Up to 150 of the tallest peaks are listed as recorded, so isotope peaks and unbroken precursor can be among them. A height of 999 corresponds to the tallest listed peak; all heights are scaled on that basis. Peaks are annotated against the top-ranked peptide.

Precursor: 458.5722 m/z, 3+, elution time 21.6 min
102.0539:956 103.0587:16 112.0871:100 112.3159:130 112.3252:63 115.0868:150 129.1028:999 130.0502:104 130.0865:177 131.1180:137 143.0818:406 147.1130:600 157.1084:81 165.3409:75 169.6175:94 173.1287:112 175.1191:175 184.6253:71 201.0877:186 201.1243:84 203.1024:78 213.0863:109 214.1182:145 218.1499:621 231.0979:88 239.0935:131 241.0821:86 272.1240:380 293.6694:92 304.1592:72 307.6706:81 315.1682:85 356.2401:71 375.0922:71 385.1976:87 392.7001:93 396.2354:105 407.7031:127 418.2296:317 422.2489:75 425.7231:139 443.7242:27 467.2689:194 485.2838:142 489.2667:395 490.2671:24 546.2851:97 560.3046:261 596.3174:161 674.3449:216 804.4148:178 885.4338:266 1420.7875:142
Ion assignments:
| m/z | ion |
|---|---|
| 147.1130 | y1 +K |
| 218.1499 | y2 +A |
| 418.2296 | y4 +AE |
| 489.2667 | y5 +A |
| 560.3046 | y6 +A |
| 356.2401 | b3 +RKA |
| 485.2838 | b4 +E |
| 407.7031 | b7(2+) +EEA |
| 885.4338 | b8 +A |
| 129.1028 | y1-H2O |
| 130.0865 | y1-NH3 |
| 201.1243 | y2-NH3 |
| 169.6175 | b3-H2O(2+) |
| 467.2689 | b4-H2O |
| 596.3174 | b5-H2O |
| 214.1182 | internal AAA |
| 272.1240 | internal EAA |
| 102.0539 | immonium E |
| 112.0871 | immonium R-NH3 |
| 103.0587 | immonium E M+1 |
| 490.2671 | y5 M+1 |
Peptide matches:
1) RKAEEEAAAAEAK (99%)
Modifications: none | Formula: C56H96N18O22 | Precursor error: +0.1 ppm | Neutral mass: 1372.695 Da | Stretches of unproven order: R1-A3, E5-A7, A10-E11

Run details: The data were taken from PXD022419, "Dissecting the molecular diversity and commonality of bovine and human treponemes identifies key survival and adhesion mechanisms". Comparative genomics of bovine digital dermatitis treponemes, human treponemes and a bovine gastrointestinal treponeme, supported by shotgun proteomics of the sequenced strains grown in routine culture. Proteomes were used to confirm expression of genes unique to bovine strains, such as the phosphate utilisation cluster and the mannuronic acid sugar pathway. Conditions of this sample: organism: Treponema pedis; material: cell pellet. Cleaved with trypsin. The mass spectrometer used for acquisition was Q Exactive.